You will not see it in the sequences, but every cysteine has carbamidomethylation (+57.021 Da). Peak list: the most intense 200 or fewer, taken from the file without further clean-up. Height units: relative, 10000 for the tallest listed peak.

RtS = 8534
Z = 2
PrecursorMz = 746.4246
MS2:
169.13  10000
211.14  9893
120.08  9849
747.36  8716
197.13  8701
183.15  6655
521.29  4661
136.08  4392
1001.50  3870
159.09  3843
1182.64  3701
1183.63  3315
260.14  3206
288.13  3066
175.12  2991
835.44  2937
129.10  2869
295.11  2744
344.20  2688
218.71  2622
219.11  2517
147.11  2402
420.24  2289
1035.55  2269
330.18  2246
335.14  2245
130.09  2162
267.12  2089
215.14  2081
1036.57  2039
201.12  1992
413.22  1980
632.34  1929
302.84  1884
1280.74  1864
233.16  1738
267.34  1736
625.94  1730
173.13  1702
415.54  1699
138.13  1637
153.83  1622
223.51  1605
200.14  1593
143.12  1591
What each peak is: 120.08: immonium F, 129.10: y1-H2O+, 130.09: y1-NH3+, 147.11: y1+, 183.15: a2+, 211.14: b2+, 344.20: internal PVF, 420.24: y4+, 521.29: y5+, 632.34: y12-H2O++, 835.44: y8+, 1035.55: y10+, 1182.64: y11+, 1183.63: y11+ isotope
Plausible peptides:
* LPVFSISNITSSVK, 99%
Formula: C68H114N16O21
Calculated monoisotopic mass: 1490.8344 Da
Explained intensity: 39%
Backbone bonds with an ion: 7 of 13
Protein's organism: Proteus mirabilis
Neutral mass: 1490.835 Da
Order taken from the database: L1-P2, S5-I6, S7-I9, S11-V13

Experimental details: The study's record names Candida albicans and Proteus mirabilis HI4320. Sample details: strain: HI4320; medium: KBM cell culture medium; treatment: none (unconditioned medium); time: 5 h. Peptides were produced with trypsin as the protease. The instrument used was Q Exactive HF.